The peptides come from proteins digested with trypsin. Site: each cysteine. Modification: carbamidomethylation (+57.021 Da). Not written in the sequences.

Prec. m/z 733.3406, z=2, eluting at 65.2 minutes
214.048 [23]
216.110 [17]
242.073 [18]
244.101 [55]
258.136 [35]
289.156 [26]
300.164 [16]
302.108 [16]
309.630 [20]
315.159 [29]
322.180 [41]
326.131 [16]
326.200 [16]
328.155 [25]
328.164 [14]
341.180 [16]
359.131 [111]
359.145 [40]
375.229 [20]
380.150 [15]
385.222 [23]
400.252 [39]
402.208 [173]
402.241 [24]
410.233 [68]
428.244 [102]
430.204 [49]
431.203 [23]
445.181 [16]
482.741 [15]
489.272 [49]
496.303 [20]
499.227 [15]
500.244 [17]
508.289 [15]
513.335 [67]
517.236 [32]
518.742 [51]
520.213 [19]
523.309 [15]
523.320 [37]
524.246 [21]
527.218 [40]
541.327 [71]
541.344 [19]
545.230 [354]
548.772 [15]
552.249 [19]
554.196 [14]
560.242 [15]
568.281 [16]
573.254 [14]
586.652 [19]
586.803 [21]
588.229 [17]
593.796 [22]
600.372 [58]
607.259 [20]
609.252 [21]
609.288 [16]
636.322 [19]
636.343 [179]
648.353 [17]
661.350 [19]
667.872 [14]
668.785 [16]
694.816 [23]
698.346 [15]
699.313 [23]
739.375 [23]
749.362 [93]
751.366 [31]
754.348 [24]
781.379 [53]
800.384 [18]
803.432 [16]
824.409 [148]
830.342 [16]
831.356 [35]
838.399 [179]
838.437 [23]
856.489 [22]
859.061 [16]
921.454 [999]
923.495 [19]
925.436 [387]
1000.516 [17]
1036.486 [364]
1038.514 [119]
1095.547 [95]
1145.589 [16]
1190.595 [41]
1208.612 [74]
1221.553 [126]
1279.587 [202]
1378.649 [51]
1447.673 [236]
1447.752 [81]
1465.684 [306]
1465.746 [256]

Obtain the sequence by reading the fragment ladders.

Precursor record: m/z 733.3406 | charge 2+ | neutral mass 1464.667 Da.

Reading the y ions from the C-terminus, with water plus a proton (19.018) as the start:
y2 289.156: +270.138 = possibly N + R
y3 402.241: +113.085 = L/I
y4 489.272: +87.031 = S
y5 636.343: +147.071 = F
y7 824.409: +188.066 = possibly G + M, or S + T
y8 921.454: +97.045 = P
y9 1036.486: +115.032 = D
y11 1279.587: +243.101 = possibly D + Q, or E + N, or G + W
y12 1378.649: +99.062 = V
MH+ minus the last y ion: 87.02 = S

b ions, from the N-terminus, starting at a proton (1.007):
b? 430.204: +429.197 = a gap (residues unknown)
b? 545.230: +115.026 = D
b? 699.313: +154.083 = possibly G + P
b? 830.342: +131.029 = M

Between the cleavages of b 699.313 and y 824.409, by the precursor mass: 57.04 = G

Reading, N- to C-terminus: SV[gap 243.101]DPGMFSL[gap 270.138] (unresolved stretches are given as masses). Any L could be I.

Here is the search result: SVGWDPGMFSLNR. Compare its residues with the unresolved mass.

The gap of 243.101 is GW, calculated 243.101.
The gap of 270.138 is NR, calculated 270.144.
Total: 1464.682 Da calculated, 1464.667 Da from the precursor.

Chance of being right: 0.99
Fragment assignments: 289.156 = y(2); 402.241 = y(3); 489.272 = y(4); 636.343 = y(5); 824.409 = y(7); 921.454 = y(8); 1036.486 = y(9); 518.742 = y(9)++; 1279.587 = y(11); 1378.649 = y(12); 430.204 = b(4); 545.230 = b(5); 699.313 = b(7); 830.342 = b(8); 385.222 = y(3)-NH3; 749.362 = y(6)-H2O; 527.218 = b(5)-H2O; 402.208 = a(4); 517.236 = a(5); 1465.684 = precursor; 359.131 = internal-GWD